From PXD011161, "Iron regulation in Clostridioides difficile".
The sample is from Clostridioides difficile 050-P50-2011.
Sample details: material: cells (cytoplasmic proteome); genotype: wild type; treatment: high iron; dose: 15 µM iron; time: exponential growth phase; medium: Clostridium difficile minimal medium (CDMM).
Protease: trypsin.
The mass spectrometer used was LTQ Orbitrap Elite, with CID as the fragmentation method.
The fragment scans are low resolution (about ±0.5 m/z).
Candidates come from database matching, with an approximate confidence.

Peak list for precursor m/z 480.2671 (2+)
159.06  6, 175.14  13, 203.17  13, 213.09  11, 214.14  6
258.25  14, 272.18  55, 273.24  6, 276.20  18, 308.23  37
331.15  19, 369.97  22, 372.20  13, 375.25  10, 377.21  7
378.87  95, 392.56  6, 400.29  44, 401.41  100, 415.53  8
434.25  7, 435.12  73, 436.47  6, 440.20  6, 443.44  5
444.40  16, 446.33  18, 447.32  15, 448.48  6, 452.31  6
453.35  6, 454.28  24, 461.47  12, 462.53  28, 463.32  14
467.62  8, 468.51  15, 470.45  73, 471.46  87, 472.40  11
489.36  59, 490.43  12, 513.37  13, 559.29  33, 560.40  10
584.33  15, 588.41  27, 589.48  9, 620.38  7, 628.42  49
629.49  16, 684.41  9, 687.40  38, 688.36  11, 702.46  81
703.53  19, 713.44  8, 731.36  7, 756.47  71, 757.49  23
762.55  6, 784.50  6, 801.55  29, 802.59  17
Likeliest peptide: SAVNVNVTR
Probability correct: 99%
Modified residues: none; Formula: C39H70N14O14; Theoretical neutral mass: 958.5196 Da; Cleavages seen: 7 of 8; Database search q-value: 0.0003; Measured neutral mass: 958.520 Da; Stretches of unproven order: S1-A2
Ions assigned:
  175.14 y1
  276.20 y2
  375.25 y3
  489.36 y4
  588.41 y5
  702.46 y6
  801.55 y7
  401.41 y7^2+
  159.06 b2
  258.25 b3
  372.20 b4
  684.41 b7
  784.50 y7-17
  454.28 b5-17
  471.46 parent-18^2+
  490.43 y4 isotope
  589.48 y5 isotope
  703.53 y6 isotope
  802.59 y7 isotope